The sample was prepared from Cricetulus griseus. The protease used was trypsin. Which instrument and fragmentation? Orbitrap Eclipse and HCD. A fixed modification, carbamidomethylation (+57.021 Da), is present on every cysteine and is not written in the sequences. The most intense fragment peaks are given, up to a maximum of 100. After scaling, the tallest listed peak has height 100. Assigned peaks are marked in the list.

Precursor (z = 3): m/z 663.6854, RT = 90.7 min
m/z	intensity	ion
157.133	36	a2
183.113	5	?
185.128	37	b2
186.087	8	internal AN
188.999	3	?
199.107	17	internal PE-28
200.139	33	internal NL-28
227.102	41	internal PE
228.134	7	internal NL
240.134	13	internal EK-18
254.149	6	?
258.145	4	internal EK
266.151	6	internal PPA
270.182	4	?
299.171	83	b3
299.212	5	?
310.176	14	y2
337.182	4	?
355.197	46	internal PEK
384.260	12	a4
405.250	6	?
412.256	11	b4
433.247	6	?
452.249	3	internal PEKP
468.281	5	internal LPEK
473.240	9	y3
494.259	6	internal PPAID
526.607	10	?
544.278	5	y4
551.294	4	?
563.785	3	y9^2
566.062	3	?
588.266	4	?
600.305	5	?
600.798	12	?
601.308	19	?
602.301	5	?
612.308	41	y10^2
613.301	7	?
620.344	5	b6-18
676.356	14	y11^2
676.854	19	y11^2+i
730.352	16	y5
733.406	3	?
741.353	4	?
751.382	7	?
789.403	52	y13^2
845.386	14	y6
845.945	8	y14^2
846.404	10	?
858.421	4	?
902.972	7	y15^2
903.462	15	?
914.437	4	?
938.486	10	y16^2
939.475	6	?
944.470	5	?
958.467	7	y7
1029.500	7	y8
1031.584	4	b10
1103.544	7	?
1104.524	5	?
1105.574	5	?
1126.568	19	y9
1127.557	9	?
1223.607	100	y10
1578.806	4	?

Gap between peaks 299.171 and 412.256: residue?
The gap is 113.085, which matches leucine or isoleucine (L/I), residue mass 113.084.

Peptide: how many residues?
Number of residues: 17.

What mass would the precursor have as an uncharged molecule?
With 1.00728 as the proton mass, (m/z − 1.00728) × 3 = 1988.034 Da.

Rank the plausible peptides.
LANLPEKPPAIDWAYYK, probability 0.99

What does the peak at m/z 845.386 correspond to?
Ion y6 is the peak at m/z 845.386: the last 6 residues (DWAYYK), charge 1+.

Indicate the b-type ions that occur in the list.
b2, b3, b4 and b10.